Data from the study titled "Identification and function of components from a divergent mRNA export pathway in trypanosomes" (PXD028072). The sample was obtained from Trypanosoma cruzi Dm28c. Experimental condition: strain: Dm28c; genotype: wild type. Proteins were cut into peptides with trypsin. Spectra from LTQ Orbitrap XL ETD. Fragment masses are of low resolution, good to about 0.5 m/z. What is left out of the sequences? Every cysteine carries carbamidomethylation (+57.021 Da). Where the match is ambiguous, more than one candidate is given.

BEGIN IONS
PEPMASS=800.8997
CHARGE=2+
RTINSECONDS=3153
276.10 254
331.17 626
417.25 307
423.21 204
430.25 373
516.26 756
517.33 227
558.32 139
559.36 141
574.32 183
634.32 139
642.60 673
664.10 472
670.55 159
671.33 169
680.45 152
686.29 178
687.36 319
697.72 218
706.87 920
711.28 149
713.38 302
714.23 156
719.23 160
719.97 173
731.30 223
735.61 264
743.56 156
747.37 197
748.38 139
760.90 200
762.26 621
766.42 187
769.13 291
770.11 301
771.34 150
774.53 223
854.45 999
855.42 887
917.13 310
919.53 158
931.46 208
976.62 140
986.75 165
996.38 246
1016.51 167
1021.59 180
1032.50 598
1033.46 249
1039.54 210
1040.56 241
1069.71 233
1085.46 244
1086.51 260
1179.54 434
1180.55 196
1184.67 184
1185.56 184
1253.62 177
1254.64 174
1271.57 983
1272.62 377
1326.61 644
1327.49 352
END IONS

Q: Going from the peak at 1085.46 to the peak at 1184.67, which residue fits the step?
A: The gap comes to 99.21. The residue that fits is valine (V), residue mass 99.07.

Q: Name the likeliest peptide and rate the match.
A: [+42.0106]-M[+15.9949]QPFGQPQIVQNR, probability 0.95

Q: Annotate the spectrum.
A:
417.25  y3+
516.26  y4+
517.33  y4+ 13C
642.60  y11++
706.87  y12++
747.37  b6+
854.45  y7+
1039.54  y9+
1085.46  b9+
1184.67  b10+

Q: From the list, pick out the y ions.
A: y3, y4, y7, y9, y11 and y12.

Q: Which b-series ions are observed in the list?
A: b6, b9 and b10.